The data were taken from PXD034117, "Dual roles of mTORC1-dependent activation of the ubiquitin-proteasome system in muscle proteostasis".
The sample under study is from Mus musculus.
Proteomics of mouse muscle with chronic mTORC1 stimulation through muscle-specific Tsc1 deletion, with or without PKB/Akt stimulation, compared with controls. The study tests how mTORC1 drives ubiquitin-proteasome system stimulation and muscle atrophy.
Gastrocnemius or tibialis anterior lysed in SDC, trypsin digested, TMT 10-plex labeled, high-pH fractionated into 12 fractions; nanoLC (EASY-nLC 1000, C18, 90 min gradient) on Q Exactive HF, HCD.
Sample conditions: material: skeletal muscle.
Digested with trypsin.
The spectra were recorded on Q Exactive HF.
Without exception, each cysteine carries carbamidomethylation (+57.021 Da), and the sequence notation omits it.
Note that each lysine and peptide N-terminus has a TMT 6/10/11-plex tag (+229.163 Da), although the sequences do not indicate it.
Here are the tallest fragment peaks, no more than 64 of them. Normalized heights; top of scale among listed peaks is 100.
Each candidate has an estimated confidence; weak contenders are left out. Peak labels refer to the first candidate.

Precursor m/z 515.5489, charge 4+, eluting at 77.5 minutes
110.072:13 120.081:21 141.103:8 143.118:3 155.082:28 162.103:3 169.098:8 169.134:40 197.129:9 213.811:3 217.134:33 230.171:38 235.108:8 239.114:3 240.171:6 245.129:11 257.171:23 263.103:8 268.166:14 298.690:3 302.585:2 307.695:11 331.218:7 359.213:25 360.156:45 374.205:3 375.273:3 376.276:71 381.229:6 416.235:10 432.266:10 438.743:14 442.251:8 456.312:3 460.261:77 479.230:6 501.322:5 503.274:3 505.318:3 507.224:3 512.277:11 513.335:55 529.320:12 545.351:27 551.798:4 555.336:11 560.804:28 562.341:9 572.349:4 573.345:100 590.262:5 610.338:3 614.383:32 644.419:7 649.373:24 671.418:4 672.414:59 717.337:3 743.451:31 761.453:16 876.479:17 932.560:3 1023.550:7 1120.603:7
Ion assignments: 110.07 -> immonium H, 120.08 -> immonium F, 141.10 -> int(AP-CO), 169.10 -> int(AP), 169.13 -> int(PV-CO), 197.13 -> int(PV), 217.13 -> int(PF-CO), 230.17 -> whole tag, 235.11 -> int(FD-CO), 239.11 -> int(TH), 245.13 -> int(PF), 257.17 -> y2++, 263.10 -> int(FD), 268.17 -> int(VAP), 298.69 -> y3-H2O++, 307.70 -> y3++, 331.22 -> a1, 359.21 -> b1, 360.16 -> int(PFD), 374.21 -> y7+++, 376.28 -> y1, 381.23 -> y4++, 432.27 -> a2, 438.74 -> y5++, 442.25 -> b2-H2O, 460.26 -> b2, 503.27 -> y6-H2O++, 507.22 -> int(PFDF), 512.28 -> y6++, 513.34 -> y2, 545.35 -> a3, 551.80 -> y7-H2O++, 555.34 -> b3-H2O, 560.80 -> y7++, 573.35 -> b3, 610.34 -> y8++, 614.38 -> y3, 644.42 -> a4, 672.41 -> b4, 743.45 -> b5, 761.45 -> y4, 876.48 -> y5, 1023.55 -> y6, 1120.60 -> y7
Sequence: ETIVAPVPFDFTHK
Posterior probability: 99%
Formula: C92[13C]8H153N19[15N]2O25; Calculated monoisotopic mass: 2058.1556 Da; Error: +5.3 ppm; Intensity explained: 87%; Cleavages seen: 13 of 13; Source protein: Elongation factor G, mitochondrial (Gfm1, Q8K0D5); Location: 527-540; Protein's organism: Mus musculus; Measured neutral mass: 2058.166 Da; Order not fixed by the main ion series: none